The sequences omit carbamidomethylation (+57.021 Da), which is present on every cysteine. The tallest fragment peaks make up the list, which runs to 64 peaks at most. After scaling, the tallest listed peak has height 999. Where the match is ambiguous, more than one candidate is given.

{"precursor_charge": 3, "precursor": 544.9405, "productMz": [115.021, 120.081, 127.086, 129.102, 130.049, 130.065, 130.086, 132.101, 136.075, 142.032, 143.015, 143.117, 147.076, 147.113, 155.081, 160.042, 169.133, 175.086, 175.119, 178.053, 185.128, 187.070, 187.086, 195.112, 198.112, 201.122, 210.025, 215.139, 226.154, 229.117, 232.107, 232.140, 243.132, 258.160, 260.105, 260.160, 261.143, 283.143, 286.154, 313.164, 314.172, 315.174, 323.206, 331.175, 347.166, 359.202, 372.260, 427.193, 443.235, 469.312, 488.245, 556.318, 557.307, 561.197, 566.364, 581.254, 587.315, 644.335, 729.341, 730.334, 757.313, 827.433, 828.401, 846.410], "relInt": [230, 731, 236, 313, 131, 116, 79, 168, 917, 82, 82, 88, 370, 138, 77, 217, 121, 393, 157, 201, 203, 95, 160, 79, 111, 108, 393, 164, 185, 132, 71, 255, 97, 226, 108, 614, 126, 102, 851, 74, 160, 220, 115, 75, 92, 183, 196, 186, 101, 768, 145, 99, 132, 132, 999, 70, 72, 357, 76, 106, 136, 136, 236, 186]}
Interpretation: VCEDGPVFYPPPKK
Assignment confidence: 99%
Also possible: n/a
PTMs: only the fixed ones
Theoretical neutral mass: 1631.8018 Da
Cleavages seen: 7 of 13
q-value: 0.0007
From protein: Ribonuclease T2 (RNASET2, O00584)
Position in protein: 240-253
Taxon: Homo sapiens
Measured neutral mass: 1631.800 Da
Labelled peaks:
- y5, 566.36
- immonium Y, 136.08
- y4, 469.31
- immonium F, 120.08
- y1-H2O, 129.10
- y3, 372.26
- y1, 147.11
- b7, 757.31
- b5, 561.20
- int PPK, 323.21
- b2, 260.11
- y1-NH3, 130.09
- a2, 232.11

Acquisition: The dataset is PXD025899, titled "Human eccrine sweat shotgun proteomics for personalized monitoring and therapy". Source species: Homo sapiens. Experimental condition: material: eccrine sweat; clinical group: healthy. Protein digestion was performed with trypsin. Mass spectrometer: Q Exactive Plus. Fragments with a clear isotope pattern were recalculated as singly charged ions.